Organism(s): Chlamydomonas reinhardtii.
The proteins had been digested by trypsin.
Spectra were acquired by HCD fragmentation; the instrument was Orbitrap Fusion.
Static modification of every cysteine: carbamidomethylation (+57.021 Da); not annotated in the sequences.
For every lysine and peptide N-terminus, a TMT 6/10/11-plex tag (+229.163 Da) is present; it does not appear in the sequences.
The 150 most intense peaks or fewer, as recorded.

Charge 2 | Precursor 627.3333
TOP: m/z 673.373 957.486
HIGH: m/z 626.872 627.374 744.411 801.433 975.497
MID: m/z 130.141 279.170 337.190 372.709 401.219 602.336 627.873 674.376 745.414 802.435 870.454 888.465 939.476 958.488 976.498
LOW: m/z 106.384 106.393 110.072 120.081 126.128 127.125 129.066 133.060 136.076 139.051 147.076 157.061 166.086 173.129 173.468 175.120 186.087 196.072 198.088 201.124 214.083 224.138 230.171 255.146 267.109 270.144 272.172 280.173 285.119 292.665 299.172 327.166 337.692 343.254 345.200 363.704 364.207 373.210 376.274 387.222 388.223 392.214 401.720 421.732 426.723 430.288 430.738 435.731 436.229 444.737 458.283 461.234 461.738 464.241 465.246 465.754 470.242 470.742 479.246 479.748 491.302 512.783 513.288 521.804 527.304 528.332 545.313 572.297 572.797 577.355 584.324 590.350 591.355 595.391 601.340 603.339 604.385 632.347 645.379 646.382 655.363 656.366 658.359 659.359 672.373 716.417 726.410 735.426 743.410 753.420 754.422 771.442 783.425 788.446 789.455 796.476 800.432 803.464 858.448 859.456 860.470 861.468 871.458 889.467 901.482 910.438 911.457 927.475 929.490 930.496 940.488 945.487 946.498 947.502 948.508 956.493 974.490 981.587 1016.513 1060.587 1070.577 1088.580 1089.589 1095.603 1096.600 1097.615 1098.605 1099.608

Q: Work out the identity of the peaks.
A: 166.09: y1; 279.17: y2; 345.20: b1; 458.28: b2; 545.31: b3; 602.34: b4; 673.37: b5; 744.41: b6; 801.43: b7; 888.47: b8; 975.50: b9; 1088.58: b10; 527.30: b3-H2O; 584.32: b4-H2O; 655.36: b5-H2O; 783.43: b7-H2O; 870.45: b8-H2O; 957.49: b9-H2O; 1070.58: b10-H2O; 430.29: a2; 645.38: a5; 716.42: a6; 860.47: a8; 947.50: a9; 1060.59: a10; 129.07: GA internal; 173.13: LS-CO internal; 201.12: LS internal; 120.08: immonium F; 230.17: whole tag; 126.13: reporter; 127.13: reporter; 130.14: reporter; 280.17: y2 13C; 603.34: b4 13C; 646.38: a5 13C; 656.37: b5-H2O 13C; 674.38: b5 13C; 745.41: b6 13C; 802.44: b7 13C; 861.47: a8 13C; 871.46: b8-H2O 13C; 889.47: b8 13C; 948.51: a9 13C; 958.49: b9-H2O 13C; 976.50: b9 13C; 1089.59: b10 13C

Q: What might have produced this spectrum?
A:
1) DLSGAAGSSLF [99%]

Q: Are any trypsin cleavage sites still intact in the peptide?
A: Zero.

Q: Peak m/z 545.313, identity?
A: The m/z 545.313 peak is b3, meaning the first 3 residues (DLS), charge 1+.

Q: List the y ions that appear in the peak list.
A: y1 and y2.

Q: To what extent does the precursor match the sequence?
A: Taking 627.3324 as the calculated m/z, the error equals +1.5 ppm.